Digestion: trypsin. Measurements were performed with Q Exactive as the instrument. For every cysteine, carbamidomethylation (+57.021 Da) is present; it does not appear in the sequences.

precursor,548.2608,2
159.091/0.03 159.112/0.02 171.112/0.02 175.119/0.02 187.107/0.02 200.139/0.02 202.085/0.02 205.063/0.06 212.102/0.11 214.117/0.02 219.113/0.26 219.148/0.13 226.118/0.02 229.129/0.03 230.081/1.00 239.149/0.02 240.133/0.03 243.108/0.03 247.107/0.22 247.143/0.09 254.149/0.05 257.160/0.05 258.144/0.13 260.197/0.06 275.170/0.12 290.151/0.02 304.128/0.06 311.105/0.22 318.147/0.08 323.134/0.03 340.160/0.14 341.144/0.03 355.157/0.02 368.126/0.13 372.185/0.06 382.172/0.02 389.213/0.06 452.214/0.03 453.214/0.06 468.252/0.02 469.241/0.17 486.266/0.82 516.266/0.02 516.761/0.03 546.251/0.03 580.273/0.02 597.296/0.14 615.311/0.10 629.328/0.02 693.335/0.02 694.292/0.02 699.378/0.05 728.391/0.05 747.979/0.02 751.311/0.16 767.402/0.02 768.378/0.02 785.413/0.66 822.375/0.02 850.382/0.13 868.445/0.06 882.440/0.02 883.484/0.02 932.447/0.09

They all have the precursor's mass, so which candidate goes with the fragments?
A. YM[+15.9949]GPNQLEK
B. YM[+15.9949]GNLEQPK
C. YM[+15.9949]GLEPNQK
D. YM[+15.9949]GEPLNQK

C, that is, YM[+15.9949]GLEPNQK.

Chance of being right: 99%
Fragment annotation: 171.112 is internal GL, 205.063 is internal M[+15.9949]G, 212.102 is internal PN, 243.108 is internal NQ, 247.107 is b2-CH4SO, 257.160 is y2-H2O, 258.144 is y2-NH3, 275.170 is y2, 304.128 is b3-CH4SO, 311.105 is b2, 318.147 is internal M[+15.9949]GL, 323.134 is internal EPN-H2O, 340.160 is internal PNQ, 341.144 is internal EPN, 368.126 is b3, 372.185 is y3-NH3, 389.213 is y3, 468.252 is y4-H2O, 469.241 is y4-NH3, 486.266 is y4, 546.251 is b5-CH4SO, 597.296 is y5-H2O, 615.311 is y5, 728.391 is y6, 767.402 is y7-H2O, 785.413 is y7, 868.445 is y8-CH4SO, 932.447 is y8